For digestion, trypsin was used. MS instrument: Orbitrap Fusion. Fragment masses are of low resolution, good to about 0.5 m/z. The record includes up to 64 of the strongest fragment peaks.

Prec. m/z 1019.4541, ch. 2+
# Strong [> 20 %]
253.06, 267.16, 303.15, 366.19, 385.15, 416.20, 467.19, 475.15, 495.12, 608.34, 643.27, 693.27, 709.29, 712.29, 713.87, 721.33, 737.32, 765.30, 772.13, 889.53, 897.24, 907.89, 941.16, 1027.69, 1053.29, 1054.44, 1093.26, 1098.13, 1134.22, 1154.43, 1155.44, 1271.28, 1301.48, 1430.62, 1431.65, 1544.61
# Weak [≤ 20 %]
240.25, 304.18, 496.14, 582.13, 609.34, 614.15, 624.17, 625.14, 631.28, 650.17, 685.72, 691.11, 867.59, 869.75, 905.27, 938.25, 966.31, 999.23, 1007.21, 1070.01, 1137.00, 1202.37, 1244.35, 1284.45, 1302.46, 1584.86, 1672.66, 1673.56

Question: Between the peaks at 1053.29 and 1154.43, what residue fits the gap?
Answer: The observed gap, 101.14, agrees with the residue mass of threonine (T), 101.05.

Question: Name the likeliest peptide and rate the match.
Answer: IDHELEFTC(cam)GDFVGDQR
Confidence in the match: almost certain

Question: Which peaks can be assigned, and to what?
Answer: 303.15 [y2] | 475.15 [y4] | 721.33 [y6] | 1053.29 [y9] | 1154.43 [y10] | 1301.48 [y11] | 1430.62 [y12] | 772.13 [y13 2+] | 1672.66 [y14] | 905.27 [y15 2+] | 366.19 [b3] | 495.12 [b4] | 608.34 [b5] | 737.32 [b6] | 1202.37 [b10] | 1284.45 [y11-NH3] | 467.19 [a4] | 709.29 [a6] | 496.14 [b4 M+1] | 609.34 [b5 M+1] | 1054.44 [y9 M+1] | 1155.44 [y10 M+1] | 1302.46 [y11 M+1] | 1431.65 [y12 M+1] | 1673.56 [y14 M+1]

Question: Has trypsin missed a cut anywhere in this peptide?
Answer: None were missed.

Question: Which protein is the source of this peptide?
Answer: DUF4382 domain-containing protein (Tery_2785, Q110V8), residues 177 to 193.

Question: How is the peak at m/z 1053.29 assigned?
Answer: The peak at m/z 1053.29 is the ion y9, which here means the last 9 residues (CGDFVGDQR), charge 1+.

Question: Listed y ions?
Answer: y2, y4, y6, y9, y10, y11, y12, y13, y14 and y15.